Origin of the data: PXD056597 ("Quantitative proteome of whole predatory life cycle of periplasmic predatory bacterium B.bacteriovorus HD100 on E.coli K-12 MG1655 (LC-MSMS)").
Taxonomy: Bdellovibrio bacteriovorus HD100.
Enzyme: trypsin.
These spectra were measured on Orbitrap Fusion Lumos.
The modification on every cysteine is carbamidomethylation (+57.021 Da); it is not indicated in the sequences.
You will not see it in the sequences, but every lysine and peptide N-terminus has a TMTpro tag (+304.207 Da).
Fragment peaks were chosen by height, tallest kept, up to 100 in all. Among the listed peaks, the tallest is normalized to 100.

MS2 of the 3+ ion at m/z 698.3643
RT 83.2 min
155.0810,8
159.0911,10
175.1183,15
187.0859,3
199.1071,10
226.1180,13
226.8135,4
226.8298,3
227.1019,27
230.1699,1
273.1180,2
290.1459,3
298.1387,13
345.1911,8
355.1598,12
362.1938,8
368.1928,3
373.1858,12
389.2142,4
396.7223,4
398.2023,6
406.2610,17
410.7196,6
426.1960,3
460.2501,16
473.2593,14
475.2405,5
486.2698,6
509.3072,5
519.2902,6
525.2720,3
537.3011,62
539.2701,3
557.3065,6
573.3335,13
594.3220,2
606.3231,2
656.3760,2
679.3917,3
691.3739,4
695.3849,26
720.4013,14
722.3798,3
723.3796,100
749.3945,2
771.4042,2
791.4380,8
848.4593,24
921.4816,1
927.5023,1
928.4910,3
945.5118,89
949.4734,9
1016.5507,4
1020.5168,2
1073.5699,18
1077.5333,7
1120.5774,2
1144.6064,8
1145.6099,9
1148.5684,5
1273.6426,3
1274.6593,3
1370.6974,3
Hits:
#1 TMWPEAGAPGAFIAVDR: 0.99
Modified residues: only the fixed ones
Elemental formula: C89[13C]7H146N22[15N]2O26S
Monoisotopic mass: 2092.0736 Da
Mass error: -1.2 ppm
Bond coverage: 16 of 16
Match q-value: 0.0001
Protein: EF-hand domain-containing protein (Bd2723, Q6MJP7)
Residues: 246-262
Residues whose order the peaks leave open: none
Assigned peaks: 175.1183: y1, 290.1459: y2, 389.2142: y3, 460.2501: y4, 573.3335: y5, 720.4013: y6, 791.4380: y7, 848.4593: y8, 945.5118: y9, 473.2593: y9++, 1016.5507: y10, 1073.5699: y11, 1144.6064: y12, 1273.6426: y13, 1370.6974: y14, 406.2610: b1, 537.3011: b2, 723.3796: b3, 949.4734: b5, 1020.5168: b6, 1077.5333: b7, 1148.5684: b8, 273.1180: y2-NH3, 927.5023: y9-H2O, 928.4910: y9-NH3, 519.2902: b2-H2O, 509.3072: a2, 695.3849: a3, 921.4816: a5, 1120.5774: a8, 155.0810: internal PG, 199.1071: internal PE-CO, 226.1180: internal GAP, 227.1019: internal PE, 298.1387: internal PEA, 355.1598: internal PEAG, 373.1858: internal PGAF, 426.1960: internal PEAGA, 486.2698: internal PGAFI, 557.3065: internal PGAFIA, 159.0911: imm W, 1145.6099: y12 iso1